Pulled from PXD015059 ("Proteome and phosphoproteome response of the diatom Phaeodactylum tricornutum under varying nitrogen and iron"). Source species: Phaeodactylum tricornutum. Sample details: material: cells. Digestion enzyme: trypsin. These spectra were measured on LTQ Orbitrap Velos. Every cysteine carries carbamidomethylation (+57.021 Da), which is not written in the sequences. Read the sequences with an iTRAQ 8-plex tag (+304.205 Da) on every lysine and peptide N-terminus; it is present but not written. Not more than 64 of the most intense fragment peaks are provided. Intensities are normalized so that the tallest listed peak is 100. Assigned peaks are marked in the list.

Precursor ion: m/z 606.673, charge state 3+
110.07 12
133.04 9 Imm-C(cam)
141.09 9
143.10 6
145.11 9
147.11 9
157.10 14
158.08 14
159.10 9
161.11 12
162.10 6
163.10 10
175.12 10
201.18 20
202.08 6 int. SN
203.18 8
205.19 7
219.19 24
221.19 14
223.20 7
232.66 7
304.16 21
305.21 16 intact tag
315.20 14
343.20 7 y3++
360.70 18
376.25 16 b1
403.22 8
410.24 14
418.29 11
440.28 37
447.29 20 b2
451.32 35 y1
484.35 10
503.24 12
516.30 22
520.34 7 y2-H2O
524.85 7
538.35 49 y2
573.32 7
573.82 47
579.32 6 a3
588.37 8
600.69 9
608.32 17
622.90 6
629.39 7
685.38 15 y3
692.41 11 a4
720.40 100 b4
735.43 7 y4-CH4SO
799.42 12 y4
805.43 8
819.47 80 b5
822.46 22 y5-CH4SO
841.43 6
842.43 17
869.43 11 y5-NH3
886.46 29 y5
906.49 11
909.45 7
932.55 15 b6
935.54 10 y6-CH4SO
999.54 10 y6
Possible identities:
* AACIVISNM(ox)SK, 99%
Modifications: oxidation on M9; Calculated monoisotopic mass: 1817.0001 Da; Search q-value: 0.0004; Protein match: TOG domain-containing protein (PHATRDRAFT_44942, B7FW69); Organism: Phaeodactylum tricornutum; Order not fixed by the main ion series: C3-I4